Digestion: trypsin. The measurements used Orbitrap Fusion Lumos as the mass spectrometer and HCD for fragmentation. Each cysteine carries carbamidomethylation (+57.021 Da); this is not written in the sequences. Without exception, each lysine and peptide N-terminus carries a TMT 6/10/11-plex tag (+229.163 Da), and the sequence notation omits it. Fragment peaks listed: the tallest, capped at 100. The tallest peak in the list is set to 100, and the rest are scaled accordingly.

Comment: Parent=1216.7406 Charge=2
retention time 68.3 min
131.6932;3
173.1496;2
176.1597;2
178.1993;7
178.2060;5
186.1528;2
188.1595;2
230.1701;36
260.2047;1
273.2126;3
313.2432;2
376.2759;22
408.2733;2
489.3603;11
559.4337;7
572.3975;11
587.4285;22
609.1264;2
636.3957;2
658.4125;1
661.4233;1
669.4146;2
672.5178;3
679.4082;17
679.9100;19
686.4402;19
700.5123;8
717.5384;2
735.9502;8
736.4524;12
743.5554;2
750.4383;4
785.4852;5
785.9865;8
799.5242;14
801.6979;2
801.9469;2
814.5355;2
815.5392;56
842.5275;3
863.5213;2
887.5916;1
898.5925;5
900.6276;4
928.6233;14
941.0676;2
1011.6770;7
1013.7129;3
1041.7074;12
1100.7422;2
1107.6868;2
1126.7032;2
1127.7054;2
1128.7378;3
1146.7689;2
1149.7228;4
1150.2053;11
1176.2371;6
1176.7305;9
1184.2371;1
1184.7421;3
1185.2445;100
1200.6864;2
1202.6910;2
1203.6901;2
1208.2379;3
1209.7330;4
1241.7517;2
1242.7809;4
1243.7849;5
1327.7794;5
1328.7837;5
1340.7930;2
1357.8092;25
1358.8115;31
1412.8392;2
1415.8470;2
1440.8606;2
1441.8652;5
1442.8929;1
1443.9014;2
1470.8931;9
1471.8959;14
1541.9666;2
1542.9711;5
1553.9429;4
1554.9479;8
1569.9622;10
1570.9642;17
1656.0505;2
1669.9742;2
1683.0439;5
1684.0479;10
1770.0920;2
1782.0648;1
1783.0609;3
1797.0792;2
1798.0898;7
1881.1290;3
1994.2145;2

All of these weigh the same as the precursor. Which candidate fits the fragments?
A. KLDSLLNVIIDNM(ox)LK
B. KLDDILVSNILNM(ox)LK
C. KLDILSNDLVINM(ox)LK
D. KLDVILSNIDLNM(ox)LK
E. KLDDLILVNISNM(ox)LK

Answer: C

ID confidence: near certain, 99%
Marked peaks:
  230.17 tag ion
  376.28 y1
  489.36 y2
  559.43 a1
  572.40 y3-CH4SO
  587.43 b1
  636.40 y3
  672.52 a2
  679.41 b8++
  679.91 b8++ isotope
  686.44 y4-CH4SO
  700.51 b2
  735.95 b9++
  736.45 b9++ isotope
  750.44 y4
  785.49 b10++
  785.99 b10++ isotope
  799.52 y5-CH4SO
  815.54 b3
  863.52 y5
  898.59 y6-CH4SO
  900.63 a4
  928.62 b4
  1011.68 y7-CH4SO
  1013.71 a5
  1041.71 b5
  1100.74 a6
  1126.70 y8-CH4SO
  1127.71 y8-CH4SO isotope
  1128.74 b6
  1184.74 precursor-CH4SO++
  1208.24 precursor-NH3++
  1242.78 b7
  1243.78 b7 isotope
  1327.78 y10-CH4SO
  1328.78 y10-CH4SO isotope
  1340.79 b8-NH3
  1357.81 b8
  1358.81 b8 isotope
  1440.86 y11-CH4SO
  1442.89 a9
  1443.90 a9 isotope
  1470.89 b9
  1471.90 b9 isotope
  1541.97 a10
  1553.94 y12-CH4SO
  1569.96 b10
  1570.96 b10 isotope
  1683.04 b11
  1782.06 y14-CH4SO
  1797.08 b12